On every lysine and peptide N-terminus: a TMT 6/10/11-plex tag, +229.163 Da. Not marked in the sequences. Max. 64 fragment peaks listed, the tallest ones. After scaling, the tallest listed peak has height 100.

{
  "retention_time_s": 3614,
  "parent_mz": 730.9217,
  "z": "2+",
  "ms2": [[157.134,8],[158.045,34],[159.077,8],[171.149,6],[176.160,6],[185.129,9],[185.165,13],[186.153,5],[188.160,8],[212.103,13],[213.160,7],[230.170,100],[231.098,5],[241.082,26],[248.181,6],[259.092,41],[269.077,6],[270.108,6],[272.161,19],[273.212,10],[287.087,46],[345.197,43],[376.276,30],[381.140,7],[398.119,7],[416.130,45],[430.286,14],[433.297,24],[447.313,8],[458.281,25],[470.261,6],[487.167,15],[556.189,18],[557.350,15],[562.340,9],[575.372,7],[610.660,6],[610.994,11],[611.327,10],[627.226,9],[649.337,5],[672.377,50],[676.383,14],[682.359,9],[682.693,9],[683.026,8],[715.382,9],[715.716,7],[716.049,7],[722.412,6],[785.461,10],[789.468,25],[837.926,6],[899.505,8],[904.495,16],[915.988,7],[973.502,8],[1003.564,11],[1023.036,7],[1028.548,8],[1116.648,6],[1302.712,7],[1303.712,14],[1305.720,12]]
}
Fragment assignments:
376.276  y_1
433.297  y_2
562.340  y_3
676.383  y_4
789.468  y_5
904.495  y_6
1003.564  y_7
1116.648  y_8
345.197  b_1
458.281  b_2
557.350  b_3
672.377  b_4
785.461  b_5
899.505  b_6
1028.548  b_7
430.286  a_2
722.412  precursor-17(2+)
230.170  cleaved tag
Proposed peptide: DIVDLNEGK
Probability: 99%
Modified residues: only the fixed ones | Formula: C58[13C]8H111N13[15N]2O21 | Mass error: +0.0 ppm | Backbone bonds with an ion: 8 of 8 | Observed mass: 1459.829 Da

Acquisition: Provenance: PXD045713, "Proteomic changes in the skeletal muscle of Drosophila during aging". Species sampled: Drosophila melanogaster. Protease: trypsin. Measured on Orbitrap Fusion (HCD).